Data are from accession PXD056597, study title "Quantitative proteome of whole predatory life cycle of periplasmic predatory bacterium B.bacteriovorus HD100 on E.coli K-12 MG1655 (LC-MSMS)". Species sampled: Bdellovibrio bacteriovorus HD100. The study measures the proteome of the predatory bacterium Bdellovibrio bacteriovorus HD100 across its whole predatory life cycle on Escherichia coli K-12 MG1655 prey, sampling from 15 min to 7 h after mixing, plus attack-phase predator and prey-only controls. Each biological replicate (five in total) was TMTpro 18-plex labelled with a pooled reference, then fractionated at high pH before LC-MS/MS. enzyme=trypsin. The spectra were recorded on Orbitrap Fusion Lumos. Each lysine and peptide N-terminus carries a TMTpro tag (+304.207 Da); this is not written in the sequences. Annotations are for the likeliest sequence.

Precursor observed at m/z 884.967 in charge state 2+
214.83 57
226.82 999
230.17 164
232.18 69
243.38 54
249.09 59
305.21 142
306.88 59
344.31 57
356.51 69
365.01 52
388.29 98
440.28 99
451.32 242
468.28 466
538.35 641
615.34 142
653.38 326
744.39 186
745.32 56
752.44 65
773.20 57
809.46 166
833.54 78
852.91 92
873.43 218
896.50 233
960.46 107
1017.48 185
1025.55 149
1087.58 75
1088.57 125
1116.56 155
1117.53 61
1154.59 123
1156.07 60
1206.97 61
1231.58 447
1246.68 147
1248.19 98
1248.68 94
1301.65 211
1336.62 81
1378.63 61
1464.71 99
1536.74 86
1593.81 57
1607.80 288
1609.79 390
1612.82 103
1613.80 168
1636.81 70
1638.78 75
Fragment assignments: 451.32: y1, 538.35: y2, 653.38: y3, 752.44: y4, 809.46: y5, 896.50: y6, 1025.55: y7, 1154.59: y8, 1301.65: y9, 468.28: b1, 615.34: b2, 744.39: b3, 873.43: b4, 960.46: b5, 1017.48: b6, 1116.56: b7, 1231.58: b8, 440.28: a1, 305.21: intact tag
Proposed sequence: YFEESGVDSK
Probability: 0.99
Next best: none close
Modified residues: only the fixed ones
Elemental formula: C67[13C]14H123N13[15N]4O26
Calculated mass: 1767.9176 Da
Matched intensity: 50%
Bond coverage: 9 of 9
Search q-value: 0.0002